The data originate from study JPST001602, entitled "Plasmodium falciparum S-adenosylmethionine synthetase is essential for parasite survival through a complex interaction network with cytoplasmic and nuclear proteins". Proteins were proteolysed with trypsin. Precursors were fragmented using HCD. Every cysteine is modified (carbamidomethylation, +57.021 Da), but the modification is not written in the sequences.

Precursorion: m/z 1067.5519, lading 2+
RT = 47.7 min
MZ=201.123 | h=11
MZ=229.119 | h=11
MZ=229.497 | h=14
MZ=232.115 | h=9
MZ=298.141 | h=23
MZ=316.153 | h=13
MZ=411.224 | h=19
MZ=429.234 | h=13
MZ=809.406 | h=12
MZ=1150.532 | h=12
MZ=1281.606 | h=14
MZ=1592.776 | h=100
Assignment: EVSLLPTLMNDIIENYNR
Estimated confidence: highly likely
Modified residues: none
Elemental formula: C93H152N24O31S
Calculated mass: 2133.0776 Da
Error: +5.5 ppm
Share of listed intensity explained: 86%
Precursor neutral mass: 2133.089 Da
Residues whose order the peaks leave open: E1-V2, P6-L8, N10-R18
Annotated peaks: 201.12 is a(2); 229.12 is b(2); 298.14 is b(3)-H2O; 316.15 is b(3); 411.22 is b(4)-H2O; 429.23 is b(4); 1150.53 is y(9); 1281.61 is y(10); 1592.78 is y(13)